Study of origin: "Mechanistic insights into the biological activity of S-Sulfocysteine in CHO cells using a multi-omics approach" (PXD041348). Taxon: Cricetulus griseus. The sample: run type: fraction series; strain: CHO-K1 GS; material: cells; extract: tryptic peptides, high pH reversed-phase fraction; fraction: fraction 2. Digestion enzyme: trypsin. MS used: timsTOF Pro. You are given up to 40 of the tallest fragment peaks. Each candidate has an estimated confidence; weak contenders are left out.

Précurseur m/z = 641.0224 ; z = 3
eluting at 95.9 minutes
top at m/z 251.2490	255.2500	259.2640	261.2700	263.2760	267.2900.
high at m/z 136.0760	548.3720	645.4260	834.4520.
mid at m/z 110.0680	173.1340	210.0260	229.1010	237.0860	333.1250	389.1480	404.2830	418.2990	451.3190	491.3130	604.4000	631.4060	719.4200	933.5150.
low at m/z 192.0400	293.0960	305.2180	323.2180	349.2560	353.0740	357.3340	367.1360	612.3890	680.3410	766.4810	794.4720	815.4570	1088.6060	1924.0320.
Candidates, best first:
1. (+304.21)-VSLDDVNDNPPK(+304.21)	0.99
Modified residues: a TMTpro tag on the N-terminus and a TMTpro tag on K12
Theoretical neutral mass: 1920.0450 Da
Cleavages seen: 9 of 11
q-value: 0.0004
Precursor neutral mass: 1920.045 Da
Order not shown by the fragments: N7-N9
Annotated peaks:
m/z 451.3190: y1+ +K(+304.21)
m/z 548.3720: y2+ +P
m/z 645.4260: y3+ +P
m/z 323.2180: y3++
m/z 404.2830: b1+ +(+304.21)-V
m/z 491.3130: b2+ +S
m/z 604.4000: b3+ +L
m/z 719.4200: b4+ +D
m/z 834.4520: b5+ +D
m/z 933.5150: b6+ +V